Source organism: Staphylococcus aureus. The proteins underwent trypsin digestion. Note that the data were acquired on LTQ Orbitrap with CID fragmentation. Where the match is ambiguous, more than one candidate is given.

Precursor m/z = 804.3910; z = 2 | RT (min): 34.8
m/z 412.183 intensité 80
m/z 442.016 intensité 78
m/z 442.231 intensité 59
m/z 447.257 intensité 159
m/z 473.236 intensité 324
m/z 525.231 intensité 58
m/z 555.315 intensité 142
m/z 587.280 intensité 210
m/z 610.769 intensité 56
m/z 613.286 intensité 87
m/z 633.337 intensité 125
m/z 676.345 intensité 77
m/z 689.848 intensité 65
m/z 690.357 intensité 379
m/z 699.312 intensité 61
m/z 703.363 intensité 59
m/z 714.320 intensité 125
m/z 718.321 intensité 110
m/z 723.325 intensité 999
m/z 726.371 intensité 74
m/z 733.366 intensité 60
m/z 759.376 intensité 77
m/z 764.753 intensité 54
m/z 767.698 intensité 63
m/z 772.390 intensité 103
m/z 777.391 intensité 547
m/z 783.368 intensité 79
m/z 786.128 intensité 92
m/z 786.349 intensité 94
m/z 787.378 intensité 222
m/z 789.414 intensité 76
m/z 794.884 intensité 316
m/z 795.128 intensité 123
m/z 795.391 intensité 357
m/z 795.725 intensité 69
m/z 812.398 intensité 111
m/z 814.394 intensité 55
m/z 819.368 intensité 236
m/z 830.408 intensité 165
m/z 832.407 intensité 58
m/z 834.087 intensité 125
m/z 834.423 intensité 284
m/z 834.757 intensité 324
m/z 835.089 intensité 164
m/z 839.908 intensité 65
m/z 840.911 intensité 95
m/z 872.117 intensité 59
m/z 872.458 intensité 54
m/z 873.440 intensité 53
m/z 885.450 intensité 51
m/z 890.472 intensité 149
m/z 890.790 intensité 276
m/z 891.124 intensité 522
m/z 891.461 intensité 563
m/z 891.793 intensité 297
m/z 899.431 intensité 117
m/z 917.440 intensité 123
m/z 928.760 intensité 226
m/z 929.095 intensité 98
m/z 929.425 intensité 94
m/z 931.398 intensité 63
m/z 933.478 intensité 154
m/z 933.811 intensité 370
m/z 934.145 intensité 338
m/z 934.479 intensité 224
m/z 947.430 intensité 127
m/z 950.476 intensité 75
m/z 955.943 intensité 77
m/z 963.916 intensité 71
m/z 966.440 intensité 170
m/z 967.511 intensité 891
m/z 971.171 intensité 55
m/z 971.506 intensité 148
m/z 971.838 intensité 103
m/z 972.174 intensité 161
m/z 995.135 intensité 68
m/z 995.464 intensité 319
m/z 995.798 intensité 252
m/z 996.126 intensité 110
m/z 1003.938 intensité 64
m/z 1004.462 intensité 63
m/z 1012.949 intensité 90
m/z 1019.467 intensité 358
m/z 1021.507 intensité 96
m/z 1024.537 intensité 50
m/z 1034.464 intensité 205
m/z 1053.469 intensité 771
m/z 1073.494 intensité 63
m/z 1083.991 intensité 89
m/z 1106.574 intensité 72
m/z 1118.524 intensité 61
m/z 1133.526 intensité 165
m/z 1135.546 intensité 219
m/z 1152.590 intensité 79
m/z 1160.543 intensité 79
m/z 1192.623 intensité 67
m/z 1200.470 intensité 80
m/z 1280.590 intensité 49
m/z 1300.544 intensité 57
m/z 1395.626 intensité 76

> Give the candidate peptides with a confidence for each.
  VLDNISFTMNPNDK, very high, 99%

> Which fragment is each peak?
442.231	b4
473.236	y4
555.315	b5
587.280	y5
718.321	y6
772.390	b7-NH3
789.414	b7
795.391	p-H2O++
819.368	y7
872.458	b8-H2O
873.440	b8-NH3
890.472	b8
966.440	y8
1021.507	b9
1053.469	y9
1118.524	b10-NH3
1135.546	b10
1280.590	y11
1395.626	y12

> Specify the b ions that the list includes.
b4, b5, b7, b8, b9 and b10.

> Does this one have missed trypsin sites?
No.

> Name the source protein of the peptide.
ATP-binding cassette domain-containing protein (EIH03_02930, A0AB37XUC6), residues 334 to 347 (other genes whose proteins hold it: 3).